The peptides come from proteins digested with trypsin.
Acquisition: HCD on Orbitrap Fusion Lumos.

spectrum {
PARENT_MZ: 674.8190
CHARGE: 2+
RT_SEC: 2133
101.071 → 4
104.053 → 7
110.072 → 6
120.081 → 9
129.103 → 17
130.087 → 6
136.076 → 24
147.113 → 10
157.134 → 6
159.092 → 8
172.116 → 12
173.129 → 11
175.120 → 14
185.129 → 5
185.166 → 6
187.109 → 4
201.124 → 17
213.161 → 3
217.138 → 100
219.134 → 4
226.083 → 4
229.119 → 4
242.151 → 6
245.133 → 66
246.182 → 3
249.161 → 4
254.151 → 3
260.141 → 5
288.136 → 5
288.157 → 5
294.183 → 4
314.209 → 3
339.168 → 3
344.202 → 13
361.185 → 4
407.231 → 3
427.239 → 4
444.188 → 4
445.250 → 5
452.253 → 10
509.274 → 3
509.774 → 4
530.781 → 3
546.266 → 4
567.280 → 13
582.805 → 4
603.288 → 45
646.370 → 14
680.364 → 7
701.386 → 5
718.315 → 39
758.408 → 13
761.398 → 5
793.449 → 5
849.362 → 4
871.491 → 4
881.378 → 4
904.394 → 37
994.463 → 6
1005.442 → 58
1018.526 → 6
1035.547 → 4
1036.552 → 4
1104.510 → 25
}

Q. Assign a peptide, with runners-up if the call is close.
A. MLVTWDGGQGER 0.99

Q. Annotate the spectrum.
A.
y1	175.120
y3	361.185
y5	546.266
y6	603.288
y7	718.315
y8	904.394
y9	1005.442
y10	1104.510
b2	245.133
b3	344.202
b4	445.250
y8-NH3++	444.188
b4-H2O	427.239
a2	217.138
VT-CO internal	173.129
LV-CO internal	185.166
VT internal	201.124
LV internal	213.161
TW-CO internal	260.141
TW internal	288.136
LVT internal	314.209
Imm-Q	101.071
Imm-M	104.053
Imm-W	159.092